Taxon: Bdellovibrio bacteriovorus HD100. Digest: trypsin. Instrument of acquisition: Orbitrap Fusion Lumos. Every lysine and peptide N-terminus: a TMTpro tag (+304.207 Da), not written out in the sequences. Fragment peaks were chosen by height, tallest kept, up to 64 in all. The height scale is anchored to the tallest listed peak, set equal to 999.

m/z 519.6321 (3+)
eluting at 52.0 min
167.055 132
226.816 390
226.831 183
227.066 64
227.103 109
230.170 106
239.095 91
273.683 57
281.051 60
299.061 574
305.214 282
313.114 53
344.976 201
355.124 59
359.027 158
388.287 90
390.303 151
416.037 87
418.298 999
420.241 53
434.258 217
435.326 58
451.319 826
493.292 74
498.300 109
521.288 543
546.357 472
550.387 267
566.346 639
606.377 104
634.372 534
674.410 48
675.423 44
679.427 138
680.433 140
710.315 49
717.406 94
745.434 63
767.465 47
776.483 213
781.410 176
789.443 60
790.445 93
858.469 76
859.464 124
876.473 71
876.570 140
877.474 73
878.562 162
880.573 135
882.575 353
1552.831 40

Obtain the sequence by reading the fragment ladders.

Precursor neutral mass is 1555.874 Da (m/z 519.6321, charge state 3+).

y ladder (C-terminus first), start = water + proton (19.018):
y1 451.319: +432.301 = K(+304.21)
y2 550.387: +99.068 = V
y3 679.427: +129.040 = E
y4 776.483: +97.056 = P
From the end of the y ladder to the whole peptide (MH+): 780.40 = an unread stretch

b ions read from the N-terminal end; the starting point is a proton (1.007):
b2 521.288: +520.281 = tentatively C + L/I, or D + T, or E + S, after taking off the terminal +304.21, order unknown
b3 634.372: +113.084 = L/I
b4 781.410: +147.038 = M(+15.99)

Sequence with mass gaps: [520.281 Da]LM[Oxidation]PEVK. Each L may be isoleucine.

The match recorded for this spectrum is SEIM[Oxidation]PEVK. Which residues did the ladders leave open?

[TMTpro]-SE weighs 520.282, for the gap of 520.281.
The peptide's calculated mass is 1555.878 Da.

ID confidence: 99%
Peak identities: y(1) +K (451.32), y(2) +V (550.39), y(3) +E (679.43), y(4) +P (776.48), b(2) +SE (521.29), b(3) +I (634.37), b(4) +M[Oxidation] (781.41), b(4)-CH4SO (717.41), a(2) (493.29), a(3) (606.38), parent-CH4SO+++ (498.30), whole tag (305.21)